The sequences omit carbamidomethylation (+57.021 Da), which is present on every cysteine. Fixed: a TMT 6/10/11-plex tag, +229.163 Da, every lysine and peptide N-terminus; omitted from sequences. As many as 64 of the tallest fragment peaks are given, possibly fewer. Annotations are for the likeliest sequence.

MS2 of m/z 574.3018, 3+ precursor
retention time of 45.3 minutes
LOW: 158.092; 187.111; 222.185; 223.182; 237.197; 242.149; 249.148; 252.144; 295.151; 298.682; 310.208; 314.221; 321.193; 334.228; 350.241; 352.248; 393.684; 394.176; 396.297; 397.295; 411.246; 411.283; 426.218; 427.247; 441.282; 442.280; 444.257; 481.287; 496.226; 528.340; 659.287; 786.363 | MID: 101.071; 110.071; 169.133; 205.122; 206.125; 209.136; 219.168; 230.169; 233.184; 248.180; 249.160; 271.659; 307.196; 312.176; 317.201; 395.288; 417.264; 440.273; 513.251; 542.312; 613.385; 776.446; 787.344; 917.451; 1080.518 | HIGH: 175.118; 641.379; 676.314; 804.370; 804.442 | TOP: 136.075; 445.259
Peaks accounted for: 175.118 -> y1 +R, 312.176 -> y2 +H, 426.218 -> y3 +N, 513.251 -> y4 +S, 676.314 -> y5 +Y, 804.370 -> y6 +Q, 917.451 -> y7 +I, 1080.518 -> y8 +Y, 317.201 -> b1 +S, 445.259 -> b2 +Q, 542.312 -> b3 +P, 641.379 -> b4 +V, 804.442 -> b5 +Y, 158.092 -> y1-NH3, 295.151 -> y2-NH3, 496.226 -> y4-NH3, 659.287 -> y5-NH3, 786.363 -> y6-H2O, 787.344 -> y6-NH3, 393.684 -> y6-H2O^2, 394.176 -> y6-NH3^2, 427.247 -> b2-H2O, 417.264 -> a2, 613.385 -> a4, 776.446 -> a5, 242.149 -> IQ internal, 101.071 -> imm Q, 110.071 -> imm H, 136.075 -> imm Y, 230.169 -> whole tag
Call: SQPVYIQYSNHR
ID confidence: 0.99
Molecular formula: C74[13C]4H118N21[15N]O22 | Error: -3.5 ppm | Explained intensity: 73% | Cleavages seen: 11 of 11 | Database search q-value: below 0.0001 | From protein: Polypyrimidine tract-binding protein 3 (Ptbp3, Q8BHD7) | Position in protein: 94-105 | Residues the ladder does not order: none

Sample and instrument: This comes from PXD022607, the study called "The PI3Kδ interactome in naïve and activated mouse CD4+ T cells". Sample from Mus musculus. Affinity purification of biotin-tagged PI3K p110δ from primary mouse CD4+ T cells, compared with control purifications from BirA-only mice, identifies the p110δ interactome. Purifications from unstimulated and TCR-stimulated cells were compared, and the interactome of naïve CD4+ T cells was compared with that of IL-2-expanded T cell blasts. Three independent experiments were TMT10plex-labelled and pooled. The sample: material: CD4+ T cell blasts; extract: streptavidin affinity purification; mixed: p110δ-AviTag vs control pull-down, unstimulated vs TCR-stimulated. Digestion enzyme: trypsin. Instrument used: Q Exactive Plus. Fragmentation used: HCD.